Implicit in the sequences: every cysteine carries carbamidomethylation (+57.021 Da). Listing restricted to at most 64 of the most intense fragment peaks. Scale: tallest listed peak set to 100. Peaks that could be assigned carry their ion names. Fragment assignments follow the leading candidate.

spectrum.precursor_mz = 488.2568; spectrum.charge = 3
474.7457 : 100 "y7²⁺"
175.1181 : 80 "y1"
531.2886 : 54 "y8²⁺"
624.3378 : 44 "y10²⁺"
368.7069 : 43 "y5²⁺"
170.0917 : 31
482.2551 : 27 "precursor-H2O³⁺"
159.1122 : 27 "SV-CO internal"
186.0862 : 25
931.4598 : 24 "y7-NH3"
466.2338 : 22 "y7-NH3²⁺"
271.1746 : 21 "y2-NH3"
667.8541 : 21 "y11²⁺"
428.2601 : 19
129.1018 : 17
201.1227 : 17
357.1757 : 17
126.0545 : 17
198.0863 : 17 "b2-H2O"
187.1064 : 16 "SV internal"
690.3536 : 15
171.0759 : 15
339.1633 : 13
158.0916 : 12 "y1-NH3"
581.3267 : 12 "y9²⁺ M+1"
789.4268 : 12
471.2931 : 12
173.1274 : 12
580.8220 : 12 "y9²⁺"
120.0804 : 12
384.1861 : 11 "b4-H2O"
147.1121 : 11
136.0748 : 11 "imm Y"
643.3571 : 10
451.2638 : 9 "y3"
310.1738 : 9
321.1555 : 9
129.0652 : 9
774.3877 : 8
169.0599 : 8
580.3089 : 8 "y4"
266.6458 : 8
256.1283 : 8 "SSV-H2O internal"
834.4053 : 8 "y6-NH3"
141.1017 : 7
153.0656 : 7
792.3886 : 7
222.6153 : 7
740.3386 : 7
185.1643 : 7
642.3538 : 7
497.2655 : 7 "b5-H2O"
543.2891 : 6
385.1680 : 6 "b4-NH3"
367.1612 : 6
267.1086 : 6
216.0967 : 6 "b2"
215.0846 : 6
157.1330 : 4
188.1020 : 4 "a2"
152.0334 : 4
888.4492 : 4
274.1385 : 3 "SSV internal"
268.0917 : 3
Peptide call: QSSVIPDREYLR [99%]
Theoretical neutral mass: 1461.7576 Da
Mass error: -6.2 ppm
Intensity explained: 61%
Protein: Pyridoxine-5'-phosphate oxidase (Pnpo, Q91XF0)
Position in protein: 174-185
Measured neutral mass: 1461.749 Da

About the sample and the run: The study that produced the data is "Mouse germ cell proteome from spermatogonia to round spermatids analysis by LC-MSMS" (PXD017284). The sample originates from Mus musculus. Sample details: material: male germ cells; fraction: fraction 2. The digesting enzyme was trypsin. Fragment spectra were generated by HCD and measured on Q Exactive HF.